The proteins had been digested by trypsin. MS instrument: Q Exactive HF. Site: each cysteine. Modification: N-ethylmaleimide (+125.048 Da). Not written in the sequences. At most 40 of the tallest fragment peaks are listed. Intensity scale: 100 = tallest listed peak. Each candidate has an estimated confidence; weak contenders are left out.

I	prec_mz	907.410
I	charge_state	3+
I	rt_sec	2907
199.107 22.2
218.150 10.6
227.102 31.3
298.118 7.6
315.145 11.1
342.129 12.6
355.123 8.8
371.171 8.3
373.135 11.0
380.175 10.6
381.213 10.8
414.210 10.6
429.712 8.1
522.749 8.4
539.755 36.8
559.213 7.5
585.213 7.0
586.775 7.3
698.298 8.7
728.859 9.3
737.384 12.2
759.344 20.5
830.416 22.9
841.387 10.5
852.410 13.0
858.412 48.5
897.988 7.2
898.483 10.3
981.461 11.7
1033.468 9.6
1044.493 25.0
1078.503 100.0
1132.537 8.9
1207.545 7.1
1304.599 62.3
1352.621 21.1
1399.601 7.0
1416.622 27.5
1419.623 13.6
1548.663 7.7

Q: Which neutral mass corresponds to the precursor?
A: 2719.208 Da; that is (m/z − 1.00728) times 3.

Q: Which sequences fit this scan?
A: QREPTM(ox)VWQEDPEPEDENLYAK, probability 99%

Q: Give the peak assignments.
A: 199.107 = internal PT; 218.150 = y2; 227.102 = internal EP; 315.145 = internal WQ; 342.129 = internal EDP; 355.123 = internal QED-H2O; 371.171 = b6-H2O²⁺; 373.135 = internal QED; 380.175 = b6²⁺; 381.213 = y3; 414.210 = b3; 429.712 = b7²⁺; 522.749 = b8²⁺; 539.755 = y9²⁺; 559.213 = internal WQED; 585.213 = internal PEDEN; 586.775 = b9²⁺; 698.298 = internal PEDENL; 737.384 = y6; 759.344 = b6; 830.416 = a7; 841.387 = b7-NH3; 852.410 = y7; 858.412 = b7; 981.461 = y8; 1044.493 = b8; 1078.503 = y9; 1207.545 = y10; 1304.599 = y11; 1352.621 = b11-CH4SO; 1399.601 = b11-NH3; 1416.622 = b11; 1419.623 = y12; 1548.663 = y13

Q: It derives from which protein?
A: NADH dehydrogenase [ubiquinone] 1 beta subcomplex subunit 11, mitochondrial (Ndufb11, A6JZT7), residues 46 to 67.

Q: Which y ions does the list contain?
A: y2, y3, y6, y7, y8, y9, y10, y11, y12 and y13.